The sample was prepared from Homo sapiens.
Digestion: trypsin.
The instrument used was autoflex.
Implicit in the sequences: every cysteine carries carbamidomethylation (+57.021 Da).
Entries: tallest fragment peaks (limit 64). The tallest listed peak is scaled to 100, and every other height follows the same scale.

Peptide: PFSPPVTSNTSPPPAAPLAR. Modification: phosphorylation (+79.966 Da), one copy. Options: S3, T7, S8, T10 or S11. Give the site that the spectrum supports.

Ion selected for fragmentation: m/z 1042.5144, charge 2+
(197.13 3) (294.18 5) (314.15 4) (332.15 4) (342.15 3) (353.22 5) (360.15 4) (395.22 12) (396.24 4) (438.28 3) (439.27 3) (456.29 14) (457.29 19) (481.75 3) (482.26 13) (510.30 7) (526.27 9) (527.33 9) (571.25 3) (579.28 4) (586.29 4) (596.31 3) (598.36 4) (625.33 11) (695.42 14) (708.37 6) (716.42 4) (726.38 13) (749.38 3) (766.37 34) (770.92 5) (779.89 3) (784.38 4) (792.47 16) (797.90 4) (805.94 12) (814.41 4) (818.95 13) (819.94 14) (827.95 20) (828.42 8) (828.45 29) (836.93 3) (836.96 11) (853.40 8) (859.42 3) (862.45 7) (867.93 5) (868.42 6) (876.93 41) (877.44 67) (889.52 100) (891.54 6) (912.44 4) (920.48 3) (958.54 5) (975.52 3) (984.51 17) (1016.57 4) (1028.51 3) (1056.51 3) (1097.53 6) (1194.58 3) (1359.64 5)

Putting the modification on S11 matches b10 at 1028.51 and y10 at 1056.51; putting it on T10 does not. y11++ at 579.28, b10 at 1028.51 and y10 at 1056.51 can be matched with the modification on S11, but not with it on S8. When tested against y11++ at 579.28, b7 at 726.38 and b10 at 1028.51, the placement at S11 holds and the placement at T7 does not. The modification is placed on S11, which gives PFSPPVTSNTS(ph)PPPAAPLAR.

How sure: confident
Labelled peaks:
456.29 y4
527.33 y5
598.36 y6
695.42 y7
792.47 y8
889.52 y9
1056.51 y10
579.28 y11++
779.89 y15++
828.42 y16++
876.93 y17++
526.27 b5
625.33 b6
726.38 b7
1028.51 b10
438.28 y4-H2O
439.27 y4-NH3
510.30 y5-NH3
958.54 y10-H3PO4
827.95 y17-H3PO4++
867.93 y17-H2O++
868.42 y17-NH3++
314.15 b3-H2O
708.37 b7-H2O
1097.53 b11-H3PO4
1194.58 b12-H3PO4
294.18 internal-PPV
353.22 internal-AAPL
482.26 internal-PPVTS
828.45 y17-H3PO4++ isotope
877.44 y17++ isotope